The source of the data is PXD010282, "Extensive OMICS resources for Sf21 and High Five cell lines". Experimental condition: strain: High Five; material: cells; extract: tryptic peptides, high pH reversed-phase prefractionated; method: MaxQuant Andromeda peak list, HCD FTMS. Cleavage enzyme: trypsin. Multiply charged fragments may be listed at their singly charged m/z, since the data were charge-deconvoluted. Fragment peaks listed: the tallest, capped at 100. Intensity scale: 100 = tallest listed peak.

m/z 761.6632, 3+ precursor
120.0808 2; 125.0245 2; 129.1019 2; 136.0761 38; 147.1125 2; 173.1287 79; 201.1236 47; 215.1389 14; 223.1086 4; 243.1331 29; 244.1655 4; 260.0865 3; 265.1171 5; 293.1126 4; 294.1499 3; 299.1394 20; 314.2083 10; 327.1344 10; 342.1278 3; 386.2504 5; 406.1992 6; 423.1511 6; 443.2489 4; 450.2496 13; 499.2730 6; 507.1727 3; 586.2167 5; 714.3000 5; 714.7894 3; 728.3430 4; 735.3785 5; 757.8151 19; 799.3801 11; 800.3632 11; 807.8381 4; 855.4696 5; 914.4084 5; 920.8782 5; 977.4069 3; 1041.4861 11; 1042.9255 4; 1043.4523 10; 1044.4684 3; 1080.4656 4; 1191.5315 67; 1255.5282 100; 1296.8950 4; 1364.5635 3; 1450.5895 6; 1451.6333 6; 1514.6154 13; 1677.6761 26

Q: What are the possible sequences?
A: TVLEYYSGDPDEDAYDM[Oxidation]RK
ID confidence: almost certain

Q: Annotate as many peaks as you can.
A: y1 147.1125 | y3 450.2496 | y5 728.3430 | y6 799.3801 | y7 914.4084 | y8 1043.4523 | y10 1255.5282 | y12^2+ 714.3000 | y13 1514.6154 | y13^2+ 757.8151 | y14 1677.6761 | y15^2+ 920.8782 | b2 201.1236 | b3 314.2083 | b4 443.2489 | y1-H2O 129.1019 | y3-CH4SO 386.2504 | y6-CH4SO 735.3785 | y10-CH4SO 1191.5315 | a2 173.1287 | internal LE-CO 215.1389 | internal LE 243.1331 | internal SGD 260.0865 | internal EY-CO 265.1171 | internal EY 293.1126 | internal YY-CO 299.1394 | internal YY 327.1344 | internal LEY 406.1992 | internal YSGD 423.1511 | Imm-Y 136.0761